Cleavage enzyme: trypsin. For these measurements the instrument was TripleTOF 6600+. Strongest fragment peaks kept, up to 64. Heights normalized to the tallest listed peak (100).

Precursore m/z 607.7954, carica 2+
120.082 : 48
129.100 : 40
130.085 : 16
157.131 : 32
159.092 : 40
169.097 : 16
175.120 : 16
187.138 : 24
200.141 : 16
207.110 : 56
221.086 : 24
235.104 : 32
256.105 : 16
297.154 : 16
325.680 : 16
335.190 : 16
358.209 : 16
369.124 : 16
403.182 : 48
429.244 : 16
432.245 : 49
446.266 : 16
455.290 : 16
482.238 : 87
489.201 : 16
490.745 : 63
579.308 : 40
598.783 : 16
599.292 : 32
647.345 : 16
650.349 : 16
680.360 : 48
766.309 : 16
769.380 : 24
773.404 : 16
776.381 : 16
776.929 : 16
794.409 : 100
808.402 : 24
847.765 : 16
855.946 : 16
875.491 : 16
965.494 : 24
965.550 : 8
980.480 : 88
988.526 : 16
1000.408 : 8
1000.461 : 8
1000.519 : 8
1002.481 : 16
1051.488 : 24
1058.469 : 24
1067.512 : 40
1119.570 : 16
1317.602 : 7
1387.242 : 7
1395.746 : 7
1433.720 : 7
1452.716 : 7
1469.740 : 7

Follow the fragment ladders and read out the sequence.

The precursor at m/z 607.7954, charge 2+, has a neutral mass of 1213.576 Da.

y series from the C-terminal end, starting value H2O + H+ (19.018):
y? 335.190: +316.172 = a stretch that the mass alone does not identify
y? 432.245: +97.055 = P
y? 579.308: +147.063 = F
y? 680.360: +101.052 = T
y? 794.409: +114.049 = N
y? 980.480: +186.071 = W
y? 1067.512: +87.032 = S
MH+ minus the last y ion: 147.07 = F

Sequence with mass gaps: FSWNTFP[316.172].

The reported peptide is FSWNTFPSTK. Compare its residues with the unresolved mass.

STK weighs 316.175, for the gap of 316.172.
Its calculated mass is 1213.577 Da, and the precursor gives 1213.576.

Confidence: confident, 99%
Ions assigned: 120.082 imm. F; 129.100 y1-H2O; 130.085 y1-NH3; 159.092 imm. W; 207.110 a2; 235.104 b2; 335.190 y3; 403.182 b3-H2O; 432.245 y4; 482.238 y8-NH3++; 490.745 y8++; 579.308 y5; 598.783 p-H2O++; 599.292 p-NH3++; 680.360 y6; 766.309 b6-NH3; 776.381 y7-H2O; 794.409 y7; 980.480 y8; 1067.512 y9